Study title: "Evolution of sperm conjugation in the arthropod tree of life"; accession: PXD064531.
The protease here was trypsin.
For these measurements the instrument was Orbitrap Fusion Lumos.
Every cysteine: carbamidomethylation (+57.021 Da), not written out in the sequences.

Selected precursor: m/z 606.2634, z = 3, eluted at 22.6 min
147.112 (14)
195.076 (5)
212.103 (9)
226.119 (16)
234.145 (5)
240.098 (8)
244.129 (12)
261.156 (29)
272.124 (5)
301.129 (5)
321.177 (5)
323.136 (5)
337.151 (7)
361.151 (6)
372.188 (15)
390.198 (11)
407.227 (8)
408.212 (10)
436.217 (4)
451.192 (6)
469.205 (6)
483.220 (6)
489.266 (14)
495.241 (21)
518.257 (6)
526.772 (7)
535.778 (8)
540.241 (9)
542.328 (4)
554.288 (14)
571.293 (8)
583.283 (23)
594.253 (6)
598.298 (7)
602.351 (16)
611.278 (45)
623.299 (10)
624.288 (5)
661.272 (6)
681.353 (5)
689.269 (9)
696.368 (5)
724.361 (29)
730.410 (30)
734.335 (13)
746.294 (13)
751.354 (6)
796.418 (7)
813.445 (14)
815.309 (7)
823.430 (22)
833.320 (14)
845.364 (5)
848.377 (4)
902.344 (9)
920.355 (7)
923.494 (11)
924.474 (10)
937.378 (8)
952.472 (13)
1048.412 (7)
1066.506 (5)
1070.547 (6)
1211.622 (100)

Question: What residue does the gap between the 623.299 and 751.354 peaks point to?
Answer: It works out to 128.055, which fits glutamine (Q) (residue mass 128.059).

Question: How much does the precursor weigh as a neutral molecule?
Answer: That works out to 1815.768 Da: (m/z − 1.00728) × 3.

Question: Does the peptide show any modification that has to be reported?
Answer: None to report.

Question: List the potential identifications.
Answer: EGGYYHGSSQQQSSSSK
Confidence: 99%
Other contenders: -

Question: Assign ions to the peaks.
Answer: y1 (147.112), y2 (234.145), y3 (321.177), y4-H2O (390.198), y4 (408.212), y5 (495.241), y6 (623.299), y12++ (624.288), b6-H2O (689.269), y7-NH3 (734.335), b7-H2O (746.294), y7 (751.354), b8-H2O (833.320), b9-H2O (920.355), b10-H2O (1048.412)

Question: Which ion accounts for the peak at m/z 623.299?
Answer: m/z 623.299, ion y6, the last 6 residues (QSSSSK), charge 1+.

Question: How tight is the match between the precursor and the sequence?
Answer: A theoretical m/z of 606.2626 puts the error at +1.3 ppm.